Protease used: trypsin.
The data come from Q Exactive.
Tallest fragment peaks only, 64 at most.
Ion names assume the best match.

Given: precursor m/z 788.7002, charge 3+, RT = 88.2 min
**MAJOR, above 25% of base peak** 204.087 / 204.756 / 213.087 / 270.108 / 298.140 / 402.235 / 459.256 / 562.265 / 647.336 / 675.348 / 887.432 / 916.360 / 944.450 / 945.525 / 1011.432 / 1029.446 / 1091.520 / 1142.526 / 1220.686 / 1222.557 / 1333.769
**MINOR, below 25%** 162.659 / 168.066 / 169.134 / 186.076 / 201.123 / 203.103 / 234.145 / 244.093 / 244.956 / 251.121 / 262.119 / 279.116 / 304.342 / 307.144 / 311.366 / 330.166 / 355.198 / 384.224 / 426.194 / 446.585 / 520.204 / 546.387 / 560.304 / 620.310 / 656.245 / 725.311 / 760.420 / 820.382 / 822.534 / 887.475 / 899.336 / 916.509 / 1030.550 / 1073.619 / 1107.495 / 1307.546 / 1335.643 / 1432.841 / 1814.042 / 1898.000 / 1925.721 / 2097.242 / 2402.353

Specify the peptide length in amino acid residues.
22 residues.

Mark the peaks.
y10 at 944.45 | y11 at 1091.52 | b9 at 1029.45 | y5 at 459.26 | y6 at 562.27 | b8 at 916.36 | y9 at 887.43 | int(GPD) at 270.11 | y4 at 402.24 | y7 at 675.35 | y12 at 1222.56 | b10 at 1142.53 | int(PD) at 213.09 | b9-H2O at 1011.43 | b8-NH3 at 899.34 | int(MF-CO) at 251.12 | b6 at 656.25 | y13 at 1335.64 | y4-H2O at 384.22 | int(MF) at 279.12

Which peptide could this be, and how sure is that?
  QMHGDSPYLIMFGPDICGPGTK: 99%

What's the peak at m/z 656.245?
m/z: 656.245 | Ion: b6 | Description: the first 6 residues (QMHGDS), charge 1+

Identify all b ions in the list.
b6, b8, b9 and b10.

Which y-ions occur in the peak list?
y4, y5, y6, y7, y9, y10, y11, y12 and y13.